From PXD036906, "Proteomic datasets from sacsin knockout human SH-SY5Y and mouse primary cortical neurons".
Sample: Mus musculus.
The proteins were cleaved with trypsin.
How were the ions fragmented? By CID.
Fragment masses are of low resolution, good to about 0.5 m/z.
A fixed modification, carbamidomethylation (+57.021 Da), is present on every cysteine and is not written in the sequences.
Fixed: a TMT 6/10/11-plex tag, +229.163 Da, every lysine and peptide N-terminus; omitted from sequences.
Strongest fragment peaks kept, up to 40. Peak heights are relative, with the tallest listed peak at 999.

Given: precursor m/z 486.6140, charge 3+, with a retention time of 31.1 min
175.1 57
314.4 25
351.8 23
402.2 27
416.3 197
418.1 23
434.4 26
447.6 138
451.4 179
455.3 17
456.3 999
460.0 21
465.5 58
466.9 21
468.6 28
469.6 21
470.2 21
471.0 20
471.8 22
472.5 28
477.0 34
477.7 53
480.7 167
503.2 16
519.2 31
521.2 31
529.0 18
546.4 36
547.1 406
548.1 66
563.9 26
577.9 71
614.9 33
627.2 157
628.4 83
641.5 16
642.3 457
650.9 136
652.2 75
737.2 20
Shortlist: {"STEQRPLLER": "fairly high"}
PTMs: only the fixed ones
Monoisotopic mass: 1456.8201 Da
Precursor mass error: +0.1 ppm
Matched intensity: 73%
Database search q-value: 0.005
Source protein: Regulating synaptic membrane exocytosis 2 (Rims2, D9HP81)
Location: 1081-1090
Organism: Mus musculus
Labelled peaks:
175.1	y1
627.2	y5
456.3	y7++
418.1	b2
547.1	b3
416.3	b5++
577.9	b8++
642.3	b9++
519.2	a3
447.6	y7-H2O++ or y7-NH3++
480.7	precursor-H2O+++
548.1	b3 M+1
628.4	y5 M+1